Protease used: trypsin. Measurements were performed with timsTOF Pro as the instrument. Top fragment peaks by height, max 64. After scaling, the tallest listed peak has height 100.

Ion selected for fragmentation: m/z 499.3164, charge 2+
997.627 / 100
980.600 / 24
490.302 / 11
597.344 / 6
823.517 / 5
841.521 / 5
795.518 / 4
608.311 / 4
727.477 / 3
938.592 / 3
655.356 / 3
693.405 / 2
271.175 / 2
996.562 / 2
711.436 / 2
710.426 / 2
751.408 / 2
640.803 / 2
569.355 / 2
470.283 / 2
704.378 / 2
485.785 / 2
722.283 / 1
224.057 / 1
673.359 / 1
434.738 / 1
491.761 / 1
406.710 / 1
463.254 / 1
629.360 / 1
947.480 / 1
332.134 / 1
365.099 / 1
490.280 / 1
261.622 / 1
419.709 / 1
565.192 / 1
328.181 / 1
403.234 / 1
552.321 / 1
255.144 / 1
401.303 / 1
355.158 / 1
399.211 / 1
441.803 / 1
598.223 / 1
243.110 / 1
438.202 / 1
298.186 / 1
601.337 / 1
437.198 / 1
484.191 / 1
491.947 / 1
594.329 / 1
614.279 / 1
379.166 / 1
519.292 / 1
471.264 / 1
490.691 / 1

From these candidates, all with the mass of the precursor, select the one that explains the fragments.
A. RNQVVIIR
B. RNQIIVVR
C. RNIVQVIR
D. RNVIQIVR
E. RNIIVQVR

RNQVVIIR, labeled A. Matching the b and y ions to the spectrum gives 6 for A, 4 for B, 4 for C, 3 for D and 3 for E.

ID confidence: very strong
Annotation:
| m/z | ion |
|---|---|
| 271.175 | y2-NH3 |
| 399.211 | b3 |
| 490.302 | precursor-H2O 2+ |
| 597.344 | b5 |
| 693.405 | b6-NH3 |
| 710.426 | b6 |
| 727.477 | y6 |
| 795.518 | a7 |
| 823.517 | b7 |
| 841.521 | y7 |
| 997.627 | precursor |